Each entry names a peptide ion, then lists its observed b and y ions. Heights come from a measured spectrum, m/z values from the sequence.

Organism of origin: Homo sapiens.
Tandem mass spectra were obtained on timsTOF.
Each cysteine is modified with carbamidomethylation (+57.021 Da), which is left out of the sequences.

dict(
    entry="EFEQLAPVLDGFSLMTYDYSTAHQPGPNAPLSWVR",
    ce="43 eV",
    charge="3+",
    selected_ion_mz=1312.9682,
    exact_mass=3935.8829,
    peak_mz=[406.161, 534.219, 647.304, 718.341, 757.436, 1142.573, 1308.602, 1398.166, 1455.679, 1561.756, 1610.282, 1645.801],
    y=[100, 27, 70, 58, 25, 33, 52, 22, 54, 34, 36, 38],
    annotation=["b3", "b4", "b5", "b6", "y6", "b10", "b23²⁺", "y25²⁺", "y26²⁺", "y28²⁺", "y29²⁺", "y30²⁺"]
)

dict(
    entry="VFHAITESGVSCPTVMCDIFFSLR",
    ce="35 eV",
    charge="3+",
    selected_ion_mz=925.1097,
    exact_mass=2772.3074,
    peak_mz=[288.203, 375.235, 384.203, 455.240, 471.738, 522.303, 529.260, 564.788, 568.324, 594.781, 644.315, 644.803, 669.372, 743.365, 743.853, 782.456, 793.388, 798.414, 823.380, 858.908, 866.896, 885.446, 897.483, 916.431, 942.468, 944.941, 996.437, 1041.536, 1057.514, 1126.513, 1128.568, 1188.554, 1200.047, 1287.622, 1288.599, 1388.670, 1485.723, 1486.699],
    y=[15, 58, 59, 42, 54, 64, 87, 47, 36, 88, 49, 61, 35, 83, 74, 42, 74, 69, 36, 40, 75, 23, 30, 27, 20, 74, 46, 40, 47, 65, 100, 37, 48, 22, 18, 52, 22, 26],
    annotation=["y2", "y3", "b3", "b4", "b9²⁺", "y4", "y8²⁺", "b11²⁺", "b5", "y9²⁺", "y10²⁺", "b12²⁺", "y5", "y12²⁺", "b14²⁺", "y6", "b15²⁺", "b7", "y13²⁺", "b16²⁺", "y14²⁺", "b8", "y7", "y15²⁺", "b9", "y16²⁺", "b18²⁺", "b10", "y8", "b20²⁺", "b11", "y9", "b21²⁺", "y10", "b12", "y11", "y12", "b14"]
)

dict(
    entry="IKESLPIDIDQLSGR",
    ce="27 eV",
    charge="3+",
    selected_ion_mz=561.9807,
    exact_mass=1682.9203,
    peak_mz=[319.172, 334.703, 394.717, 432.257, 448.758, 458.261, 508.772, 557.299, 560.315, 562.814, 571.345, 613.841, 626.843, 668.398, 675.342, 726.901, 755.412, 781.482, 785.925, 788.426, 896.509, 903.453, 1009.593, 1016.537, 1124.620],
    y=[78, 71, 54, 89, 31, 35, 79, 65, 74, 40, 56, 79, 52, 54, 100, 63, 71, 66, 28, 44, 54, 44, 46, 37, 22],
    annotation=["y3", "b6²⁺", "y7²⁺", "y4", "b8²⁺", "b4", "y9²⁺", "y10²⁺", "y5", "b10²⁺", "b5", "y11²⁺", "b11²⁺", "b6", "y6", "b13²⁺", "b14²⁺", "b7", "y14²⁺", "y7", "b8", "y8", "b9", "y9", "b10"]
)